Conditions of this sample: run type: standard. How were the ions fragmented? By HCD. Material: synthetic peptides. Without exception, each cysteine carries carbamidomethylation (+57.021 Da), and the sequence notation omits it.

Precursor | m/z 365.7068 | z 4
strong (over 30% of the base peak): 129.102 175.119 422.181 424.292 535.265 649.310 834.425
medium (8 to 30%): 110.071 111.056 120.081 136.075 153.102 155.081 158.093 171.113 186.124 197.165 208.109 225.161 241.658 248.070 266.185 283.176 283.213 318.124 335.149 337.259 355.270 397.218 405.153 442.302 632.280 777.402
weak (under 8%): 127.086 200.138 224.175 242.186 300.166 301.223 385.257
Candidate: KLLSSPGKNISCR - 0.99
Modifications: only the fixed ones
Molecular formula: C61H110N20O19S
Monoisotopic mass: 1458.7977 Da
Mass error: +0.3 ppm
Share of listed intensity explained: 64%
Precursor neutral mass: 1458.798 Da
Order not shown by the fragments: K1-L2, S5-P6
Peak identities: {"y1": 175.119, "y2": 335.149, "y3": 422.181, "y4": 535.265, "y5": 649.310, "y6": 777.402, "y7": 834.425, "b2": 242.186, "b3": 355.270, "b4": 442.302, "y1-NH3": 158.093, "y2-NH3": 318.124, "y3-NH3": 405.153, "y5-NH3": 632.280, "b2-H2O": 224.175, "b2-NH3": 225.161, "b3-H2O": 337.259, "b4-H2O": 424.292, "internal PG-CO": 127.086, "internal PG": 155.081, "internal GK": 186.124, "internal SC": 248.070, "internal PGK": 283.176, "internal GKN": 300.166, "internal PGKN": 397.218}